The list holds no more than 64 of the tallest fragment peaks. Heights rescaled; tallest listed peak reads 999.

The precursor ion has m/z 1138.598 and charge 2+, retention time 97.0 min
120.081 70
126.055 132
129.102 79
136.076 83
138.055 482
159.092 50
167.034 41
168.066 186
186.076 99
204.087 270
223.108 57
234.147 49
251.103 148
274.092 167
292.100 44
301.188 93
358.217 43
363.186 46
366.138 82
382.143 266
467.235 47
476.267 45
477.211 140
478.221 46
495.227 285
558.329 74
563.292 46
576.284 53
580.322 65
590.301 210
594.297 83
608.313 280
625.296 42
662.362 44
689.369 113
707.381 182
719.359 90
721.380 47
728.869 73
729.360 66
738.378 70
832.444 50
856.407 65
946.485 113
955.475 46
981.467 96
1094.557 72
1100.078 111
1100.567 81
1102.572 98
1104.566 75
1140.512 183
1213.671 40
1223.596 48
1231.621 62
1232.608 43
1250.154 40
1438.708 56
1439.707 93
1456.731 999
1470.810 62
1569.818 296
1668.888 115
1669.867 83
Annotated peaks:
y2	234.147
y3	363.186
y4	476.267
y6	719.359
y7	832.444
y8	946.485
y10	1102.572
y13	1456.731
y13^2+	728.869
y14	1569.818
y15	1668.888
b2	251.103
b3	382.143
b4	495.227
b5	608.313
b6	707.381
y1-H2O	129.102
y13-H2O	1438.708
y13-NH3	1439.707
b4-H2O	477.211
b5-H2O	590.301
b6-H2O	689.369
a2	223.108
a4	467.235
internal MLL	358.217
internal PQEGVN	625.296
imm Y	136.076
Proposed peptide: SYMLLVLPQEGVNIQDIESK (confidence 0.99)
Modified residues: none
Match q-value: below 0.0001
Observed mass: 2275.181 Da
Residues the ladder does not order: S1-Y2, P8-E10, G11-V12, Q15-D16, S19-K20

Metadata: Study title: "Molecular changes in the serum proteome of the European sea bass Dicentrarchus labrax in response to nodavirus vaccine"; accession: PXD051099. Species sampled: Dicentrarchus labrax. Recorded for this sample: material: blood serum. Digestion of the proteins employed trypsin. Acquisition was done on Orbitrap Exploris 480.